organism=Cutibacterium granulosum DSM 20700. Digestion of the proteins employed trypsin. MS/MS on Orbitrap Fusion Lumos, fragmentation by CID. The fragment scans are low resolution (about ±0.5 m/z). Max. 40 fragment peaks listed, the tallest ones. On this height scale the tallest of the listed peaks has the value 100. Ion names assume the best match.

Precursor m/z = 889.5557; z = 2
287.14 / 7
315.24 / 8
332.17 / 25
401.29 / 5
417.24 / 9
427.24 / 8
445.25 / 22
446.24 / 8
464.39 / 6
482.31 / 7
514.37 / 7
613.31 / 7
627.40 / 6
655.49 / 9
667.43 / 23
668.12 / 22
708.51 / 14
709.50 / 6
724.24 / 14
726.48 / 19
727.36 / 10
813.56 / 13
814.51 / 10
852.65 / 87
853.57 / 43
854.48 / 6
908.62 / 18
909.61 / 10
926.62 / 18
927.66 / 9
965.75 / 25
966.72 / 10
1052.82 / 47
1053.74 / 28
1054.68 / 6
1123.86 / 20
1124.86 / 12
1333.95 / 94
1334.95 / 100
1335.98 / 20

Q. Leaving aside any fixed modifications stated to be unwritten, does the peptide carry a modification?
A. No, none to report.

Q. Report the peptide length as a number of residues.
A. Length: 17 residues.

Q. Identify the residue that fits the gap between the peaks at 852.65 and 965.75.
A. The interval measures 113.10 and matches leucine or isoleucine (L/I), residue mass 113.08.

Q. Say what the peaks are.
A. 401.29 (y3 +LLR), 852.65 (y8), 965.75 (y9 +L), 1052.82 (y10 +S), 1123.86 (y11 +A), 1333.95 (y13 +PI), 667.43 (y13++), 724.24 (y14++ +L), 332.17 (b3 +SLM), 445.25 (b4 +L), 655.49 (b6 +PI), 726.48 (b7 +A), 813.56 (b8 +S), 926.62 (b9 +L), 315.24 (b3-NH3), 427.24 (b4-H2O), 708.51 (b7-H2O), 908.62 (b9-H2O), 417.24 (a4), 627.40 (a6), 446.24 (b4 isotope), 727.36 (b7 isotope), 853.57 (y8 isotope), 909.61 (b9-H2O isotope), 927.66 (b9 isotope), 966.72 (y9 isotope), 1053.74 (y10 isotope), 1124.86 (y11 isotope)

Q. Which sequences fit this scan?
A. SLMLPIASLPVAALLLR [almost certain, 99%]